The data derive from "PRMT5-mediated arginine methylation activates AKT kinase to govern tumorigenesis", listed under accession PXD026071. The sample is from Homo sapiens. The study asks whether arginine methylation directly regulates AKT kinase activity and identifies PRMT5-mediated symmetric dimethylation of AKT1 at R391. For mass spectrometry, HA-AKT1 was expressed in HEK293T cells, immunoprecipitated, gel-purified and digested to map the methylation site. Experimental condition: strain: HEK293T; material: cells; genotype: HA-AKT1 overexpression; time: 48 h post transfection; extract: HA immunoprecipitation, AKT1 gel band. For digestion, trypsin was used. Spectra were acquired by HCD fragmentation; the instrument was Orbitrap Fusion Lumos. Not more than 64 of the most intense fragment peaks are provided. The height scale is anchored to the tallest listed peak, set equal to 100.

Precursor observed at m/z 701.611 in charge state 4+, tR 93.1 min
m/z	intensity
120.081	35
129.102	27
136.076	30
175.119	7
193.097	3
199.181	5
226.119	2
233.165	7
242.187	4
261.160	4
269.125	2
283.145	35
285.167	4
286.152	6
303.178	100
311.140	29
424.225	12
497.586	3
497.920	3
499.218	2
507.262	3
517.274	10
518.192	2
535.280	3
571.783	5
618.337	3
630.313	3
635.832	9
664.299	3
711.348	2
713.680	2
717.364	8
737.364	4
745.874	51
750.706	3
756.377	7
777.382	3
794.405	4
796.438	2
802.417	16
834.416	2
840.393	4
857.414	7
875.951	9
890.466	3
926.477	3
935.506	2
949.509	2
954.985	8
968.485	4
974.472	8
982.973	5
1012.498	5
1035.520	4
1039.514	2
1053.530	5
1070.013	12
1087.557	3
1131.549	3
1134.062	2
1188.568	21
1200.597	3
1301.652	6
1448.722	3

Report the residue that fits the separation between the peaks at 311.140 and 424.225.
With a residue mass of 113.084, leucine or isoleucine (L/I) matches the gap of 113.085.

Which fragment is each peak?
175.119 → y1 +R
303.178 → y2 +Q
517.274 → y4 +VD
857.414 → y7 +PQD
507.262 → y8²⁺ +R
571.783 → y9²⁺ +E
635.832 → y10²⁺ +K
717.364 → y11²⁺ +Y
745.874 → y12²⁺ +G
497.586 → y12³⁺
802.417 → y13²⁺ +I
535.280 → y13³⁺
875.951 → y14²⁺ +F
926.477 → y15²⁺ +T
954.985 → y16²⁺ +G
1012.498 → y17²⁺ +D
1070.013 → y18²⁺ +N[Deamidated]
713.680 → y18³⁺
1134.062 → y19²⁺ +K
756.377 → y19³⁺
311.140 → b2 +YF
424.225 → b3 +L
1053.530 → b9
1200.597 → b10 +F
834.416 → b21³⁺
285.167 → y2-H2O
286.152 → y2-NH3
840.393 → y7-NH3
737.364 → y12-NH3²⁺
1035.520 → b9-H2O
283.145 → a2
226.119 → PQ internal
233.165 → FL-CO internal
242.187 → LK internal
261.160 → FL internal
120.081 → F immonium
136.076 → Y immonium
497.920 → y12³⁺+i

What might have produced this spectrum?
YFLLKN[Deamidated]DGTFIGYKERPQDVDQR
Confidence: near certain

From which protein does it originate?
RAC-alpha serine/threonine-protein kinase (AKT1, P31749), residues 26 to 48.

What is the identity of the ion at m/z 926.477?
What appears at m/z 926.477 is y15²⁺, namely the last 15 residues (TFIGYKERPQDVDQR), charge 2+.

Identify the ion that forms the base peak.
m/z 303.178 corresponds to y2, i.e. the last 2 residues (QR), charge 1+.

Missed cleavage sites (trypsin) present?
2, C-terminal to K5 and K14.